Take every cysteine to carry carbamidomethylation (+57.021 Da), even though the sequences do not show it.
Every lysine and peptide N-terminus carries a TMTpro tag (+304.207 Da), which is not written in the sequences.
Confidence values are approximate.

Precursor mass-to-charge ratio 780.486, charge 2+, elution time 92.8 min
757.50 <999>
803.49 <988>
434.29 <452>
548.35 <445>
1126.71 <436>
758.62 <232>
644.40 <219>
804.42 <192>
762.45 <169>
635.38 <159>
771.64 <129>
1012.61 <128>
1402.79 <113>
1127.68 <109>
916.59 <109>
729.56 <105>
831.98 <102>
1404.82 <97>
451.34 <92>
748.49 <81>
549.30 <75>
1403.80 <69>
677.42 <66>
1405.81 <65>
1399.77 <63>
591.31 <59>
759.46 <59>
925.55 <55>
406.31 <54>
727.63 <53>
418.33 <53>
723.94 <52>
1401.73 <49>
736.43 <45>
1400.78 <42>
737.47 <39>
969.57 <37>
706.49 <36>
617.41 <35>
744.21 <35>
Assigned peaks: {"406.31": "a1", "434.29": "b1", "451.34": "y1", "548.35": "y2", "549.30": "y2 isotope", "617.41": "y3-H2O", "635.38": "y3", "644.40": "b3", "706.49": "y4", "729.56": "a4", "757.50": "b4", "758.62": "b4 isotope", "771.64": "p-H2O²⁺", "803.49": "y5", "804.42": "y5 isotope", "916.59": "y6", "925.55": "b6", "1012.61": "b7", "1126.71": "y8", "1127.68": "y8 isotope"}
Peptide: EPLIPASPK (prob. 99%)
Modifications: only the fixed ones | Chemical formula: C60[13C]14H124N12[15N]4O19 | Cleavages seen: 7 of 8 | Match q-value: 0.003 | From protein: FH1/FH2 domain-containing protein 1 (FHOD1, Q9Y613) | Position in protein: 517-525 | Organism: Homo sapiens | Order not shown by the fragments: P2-L3

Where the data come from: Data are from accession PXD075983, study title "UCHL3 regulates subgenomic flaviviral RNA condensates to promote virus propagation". This sample is of Homo sapiens origin. The study asks which host proteins associate with Zika virus subgenomic flaviviral RNA (sfRNA) during infection. HEK293 cells expressing a BoxB-tagged sfRNA or a control RNA motif together with the BASU biotin ligase were infected with Zika virus or mock-infected, and biotinylated proteins were captured on streptavidin and quantified by isobaric-labelled LC-MS/MS. Conditions of this sample: strain: HEK293; material: streptavidin pulldown of cell lysate; extract: biotinylated proteins (BASU proximity labelling, streptavidin enrichment); mixed conditions: ZIKV sfRNA-BoxB or control RNA motif, Zika virus or mock infection. The digestion used trypsin. Spectra from Q Exactive HF, fragmentation method CID. Fragment masses are of low resolution, good to about 0.5 m/z.